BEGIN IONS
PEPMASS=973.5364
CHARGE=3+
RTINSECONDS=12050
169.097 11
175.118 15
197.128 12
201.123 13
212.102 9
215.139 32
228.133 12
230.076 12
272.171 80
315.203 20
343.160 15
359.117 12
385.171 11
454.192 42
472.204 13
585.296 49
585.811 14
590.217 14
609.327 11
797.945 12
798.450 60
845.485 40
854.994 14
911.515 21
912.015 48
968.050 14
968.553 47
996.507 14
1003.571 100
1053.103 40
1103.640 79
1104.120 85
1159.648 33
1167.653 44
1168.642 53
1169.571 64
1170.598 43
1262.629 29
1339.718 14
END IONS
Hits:
1) EIDGGLQTVALNLPAIVTTDLRLNEPR (very likely)
Calculated monoisotopic mass: 2917.5873 Da
Precursor mass error: +0.0 ppm
Intensity explained: 48%
Source protein: Electron transfer flavoprotein subunit beta (etfB, Q9HZP6)
Position in protein: 158-184
Order not fixed by the main ion series: E1-G5, N12-L13, P14-E25
Peak identities:
  1003.571 y18^2
  272.171 y2
  1103.640 y20^2
  1167.653 y21^2
  454.192 b5-H2O
  1053.103 y19^2
  845.485 y15-H2O^2
  215.139 a2
  911.515 y16^2
  343.160 int IDGG
  175.118 y1
  968.050 y17^2
  472.204 b5
  201.123 int TV
  230.076 int DGG
  228.133 int LN
  797.945 y14^2
  169.097 int PA

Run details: The sample was taken from Pseudomonas aeruginosa PAO1. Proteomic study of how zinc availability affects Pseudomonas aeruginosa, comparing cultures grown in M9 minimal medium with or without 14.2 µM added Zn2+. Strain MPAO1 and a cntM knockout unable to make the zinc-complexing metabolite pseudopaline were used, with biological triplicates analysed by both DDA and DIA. Proteins were cut into peptides with trypsin. MS/MS acquired on Q Exactive.